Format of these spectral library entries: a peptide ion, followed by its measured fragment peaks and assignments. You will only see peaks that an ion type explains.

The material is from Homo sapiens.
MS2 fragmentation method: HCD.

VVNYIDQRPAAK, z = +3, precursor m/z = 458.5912
129.103	45	y1-H2O
130.087	15	y1-NH3
136.077	46	immonium Y
147.114	17	y1
169.098	9	int(PA)
171.150	100	a2
186.125	16	int(VN-CO)
199.145	23	b2
201.125	9	y2-NH3
214.120	14	int(VN)
218.152	7	y2
250.120	84	int(NY-CO)
278.115	26	int(NY)
285.168	10	int(QR)
313.190	6	b3
335.705	18	y6++
377.186	8	int(VNY)
386.242	14	y4
391.200	15	int(NYI)
400.194	6	int(DQR)
449.764	12	y8++
531.294	15	y9++
588.316	12	y10++
653.381	20	y6-NH3
670.404	82	y6
767.418	7	y7-H2O
768.409	7	y7-NH3
785.431	54	y7
898.515	35	y8
1061.580	6	y9
Certainty: 99%

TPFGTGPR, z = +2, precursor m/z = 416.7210
120.082	49	immonium F
127.087	4	int(GP-CO)
155.082	3	int(GP)
157.110	1	y1-H2O
158.093	3	y1-NH3
171.114	31	a2
175.120	26	y1
181.099	2	b2-H2O
199.109	18	b2
217.135	28	int(PF-CO)
245.130	11	int(PF)
255.147	7	y2-NH3
272.174	2	y2
302.152	2	int(PFG)
312.169	4	y3-NH3
328.167	7	b3-H2O
329.197	14	y3
346.179	3	b3
366.198	13	y7++
403.201	2	b4
408.206	3	prec-NH3++
430.246	15	y4
469.257	8	y5-H2O
470.242	3	y5-NH3
487.266	100	y5
616.327	2	y6-H2O
634.335	99	y6
731.391	15	y7
Certainty: 99%

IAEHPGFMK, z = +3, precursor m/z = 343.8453
110.072	35	immonium H
120.081	4	immonium F
129.103	30	y1-H2O
130.087	19	y1-NH3
147.113	20	y1
157.134	14	a2
185.129	4	b2
278.154	8	y2
290.153	3	y5++
302.151	12	int(PGF)
320.136	20	int(AEH-H2O)
338.147	34	int(AEH)
358.685	5	y6++
425.220	3	y3
433.188	4	int(PGFM)
458.722	24	y8++
482.243	12	y4
579.298	100	y5
716.355	12	y6
Certainty: 99%

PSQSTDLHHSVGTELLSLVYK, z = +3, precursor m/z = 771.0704
110.072	75	immonium H
129.103	93	y1-H2O
130.087	40	y1-NH3
136.076	100	immonium Y
147.114	48	y1
157.098	41	a2
183.113	19	int(LS-H2O)
185.093	41	b2
201.124	37	int(LS)
215.141	18	int(EL-CO)
225.100	21	int(HS)
243.134	29	int(EL)
251.151	24	int(LH)
292.168	18	y2-H2O
295.142	45	b3-H2O
310.178	97	y2
313.153	29	b3
409.245	25	y3
545.754	21	b10++
609.363	19	y5
722.448	19	y6
738.847	32	b14++
739.348	35	b14++ 13C
795.376	38	b15++
866.412	31	b8
886.435	28	b17-H2O++
1000.032	19	y18++
1003.465	25	b9
1055.545	24	y19-NH3++
1107.583	19	y20++
1122.640	44	y10
1221.713	25	y11
1229.576	44	b12-NH3
1308.760	32	y12
Certainty: 99%

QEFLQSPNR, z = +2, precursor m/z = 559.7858
120.082	57	immonium F
158.094	8	y1-NH3
175.120	29	y1
212.104	43	int(PN)
230.113	11	a2
233.166	8	int(FL-CO)
240.099	47	b2-H2O
241.082	9	b2-NH3
242.151	8	int(LQ)
258.107	10	b2
261.161	3	int(FL)
272.136	6	y2-NH3
289.164	10	y2
369.192	14	y3-NH3
386.217	38	y3
387.169	25	b3-H2O
388.152	32	b3-NH3
405.178	9	b3
456.223	12	y4-NH3
473.249	100	y4
500.253	13	b4-H2O
501.239	4	b4-NH3
550.781	48	prec-H2O++
583.299	19	y5-H2O
584.284	27	y5-NH3
601.309	73	y5
628.314	8	b5-H2O
714.393	44	y6
844.437	6	y7-NH3
861.462	83	y7
Certainty: 99%